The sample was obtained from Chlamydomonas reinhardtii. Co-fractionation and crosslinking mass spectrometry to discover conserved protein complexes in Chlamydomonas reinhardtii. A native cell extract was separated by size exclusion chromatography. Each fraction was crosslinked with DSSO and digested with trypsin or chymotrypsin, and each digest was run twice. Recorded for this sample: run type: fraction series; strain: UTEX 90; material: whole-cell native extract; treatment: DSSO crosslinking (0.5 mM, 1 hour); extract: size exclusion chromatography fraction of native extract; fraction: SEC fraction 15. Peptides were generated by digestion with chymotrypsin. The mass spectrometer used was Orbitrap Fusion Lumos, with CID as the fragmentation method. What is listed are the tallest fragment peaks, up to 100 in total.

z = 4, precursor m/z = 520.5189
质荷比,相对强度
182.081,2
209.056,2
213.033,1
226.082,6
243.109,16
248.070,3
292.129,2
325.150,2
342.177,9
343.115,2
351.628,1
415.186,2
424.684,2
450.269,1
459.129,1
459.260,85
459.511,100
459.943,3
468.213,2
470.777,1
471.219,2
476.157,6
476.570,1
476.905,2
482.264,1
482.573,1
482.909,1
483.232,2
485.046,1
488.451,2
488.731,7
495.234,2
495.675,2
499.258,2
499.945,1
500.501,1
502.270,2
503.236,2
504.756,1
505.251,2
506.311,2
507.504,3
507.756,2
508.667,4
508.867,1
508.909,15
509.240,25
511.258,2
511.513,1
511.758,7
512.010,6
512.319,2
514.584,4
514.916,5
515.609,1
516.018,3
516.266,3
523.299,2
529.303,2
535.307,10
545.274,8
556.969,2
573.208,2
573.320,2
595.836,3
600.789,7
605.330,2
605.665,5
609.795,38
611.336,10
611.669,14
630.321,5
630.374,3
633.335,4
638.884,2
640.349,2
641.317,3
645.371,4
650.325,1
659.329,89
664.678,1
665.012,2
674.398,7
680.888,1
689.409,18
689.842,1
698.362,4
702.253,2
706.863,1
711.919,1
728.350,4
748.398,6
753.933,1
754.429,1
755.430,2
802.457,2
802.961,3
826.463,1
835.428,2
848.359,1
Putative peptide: SC(cam)NNPETQIKIKKENIY
Probability correct: 90%
Molecular formula: C89H147N25O30S; Monoisotopic mass: 2078.0466 Da; Matched intensity: 16%; Taxon: Chlamydomonas reinhardtii; Residues the ladder does not order: Q8-I16
Fragment annotation: [(182.081, "y(1)"), (638.884, "y(10)++"), (689.409, "y(11)++"), (459.943, "y(11)+++"), (753.933, "y(12)++"), (802.457, "y(13)++"), (535.307, "y(13)+++"), (573.320, "y(14)+++"), (611.336, "y(15)+++"), (664.678, "y(16)+++"), (248.070, "b(2)"), (476.157, "b(4)"), (573.208, "b(5)"), (702.253, "b(6)"), (633.335, "b(16)+++"), (630.374, "y(10)-NH3++"), (680.888, "y(11)-NH3++"), (459.129, "b(4)-NH3"), (698.362, "b(12)-H2O++"), (516.018, "precursor-H2O++++"), (516.266, "precursor-NH3++++"), (611.669, "y(15)+++ 13C"), (665.012, "y(16)+++ 13C"), (754.429, "y(12)++ 13C"), (802.961, "y(13)++ 13C")]